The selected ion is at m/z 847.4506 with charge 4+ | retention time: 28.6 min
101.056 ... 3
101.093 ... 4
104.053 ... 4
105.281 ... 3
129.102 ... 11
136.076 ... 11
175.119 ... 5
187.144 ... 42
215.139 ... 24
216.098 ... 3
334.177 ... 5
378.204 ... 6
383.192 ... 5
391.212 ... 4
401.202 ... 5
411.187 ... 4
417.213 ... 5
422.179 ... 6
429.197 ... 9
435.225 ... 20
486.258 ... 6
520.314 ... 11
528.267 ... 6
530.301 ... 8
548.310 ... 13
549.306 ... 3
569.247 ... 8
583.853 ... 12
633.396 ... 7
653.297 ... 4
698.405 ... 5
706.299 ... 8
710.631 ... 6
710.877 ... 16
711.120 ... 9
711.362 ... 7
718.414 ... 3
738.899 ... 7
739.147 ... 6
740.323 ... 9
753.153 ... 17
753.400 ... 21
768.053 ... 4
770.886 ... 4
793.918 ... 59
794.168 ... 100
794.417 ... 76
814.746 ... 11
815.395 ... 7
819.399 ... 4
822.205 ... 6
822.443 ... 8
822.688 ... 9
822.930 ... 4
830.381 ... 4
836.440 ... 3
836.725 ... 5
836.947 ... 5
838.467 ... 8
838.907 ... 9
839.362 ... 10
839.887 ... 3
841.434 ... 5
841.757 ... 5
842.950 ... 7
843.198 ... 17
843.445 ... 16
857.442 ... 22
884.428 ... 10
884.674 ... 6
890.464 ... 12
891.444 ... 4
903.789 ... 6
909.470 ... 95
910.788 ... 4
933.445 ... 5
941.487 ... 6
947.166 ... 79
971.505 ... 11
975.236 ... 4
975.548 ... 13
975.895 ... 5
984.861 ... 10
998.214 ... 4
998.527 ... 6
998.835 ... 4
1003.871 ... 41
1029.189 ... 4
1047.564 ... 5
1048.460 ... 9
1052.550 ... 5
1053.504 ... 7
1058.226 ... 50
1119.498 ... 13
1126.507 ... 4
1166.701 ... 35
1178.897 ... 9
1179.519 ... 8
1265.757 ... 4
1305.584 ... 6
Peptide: TLYGIIGVKCWVNKRDEVVSQQNSRPSGPR
Estimated probability: 0.90
Other possibilities: none close
Error: +1.6 ppm; Explained intensity: 63%; Protein: Small ribosomal subunit protein uS3 (rpsC, B2UMT3); Residues: 193-222; Species: Akkermansia muciniphila; Observed mass: 3385.773 Da
Marked peaks: {"Y immonium": 136.08, "y1": 175.12, "a2": 187.14, "b2": 215.14, "LYG internal": 334.18, "b3": 378.20, "b4-H2O": 417.21, "b4": 435.23, "a5": 520.31, "b5-H2O": 530.30, "b5": 548.31, "b7": 718.41, "y27++++": 753.15, "y27++++ 13C": 753.40, "y28++++": 793.92, "y28++++ 13C": 794.17, "y28++++ 13C2": 794.42, "y21+++": 814.75, "y15-H2O++": 819.40, "precursor-H2O++++": 842.95, "precursor-NH3++++": 843.20, "precursor-NH3++++ 13C": 843.45, "y22+++": 857.44, "y23+++": 890.46, "y24+++": 909.47, "y25+++": 947.17, "y26+++": 984.86, "y9": 998.53, "y27+++": 1003.87, "y28+++": 1058.23}

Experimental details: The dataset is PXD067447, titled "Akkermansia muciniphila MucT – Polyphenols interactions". Species: Akkermansia muciniphila ATCC BAA-835. Conditions of this sample: strain: MucT (ATCC BAA-835); material: cells; medium: basal medium; treatment: vehicle control; time: 12 h. The peptides come from proteins digested with trypsin. Mass spectrometer: Orbitrap Exploris 480. Fragmentation method: HCD.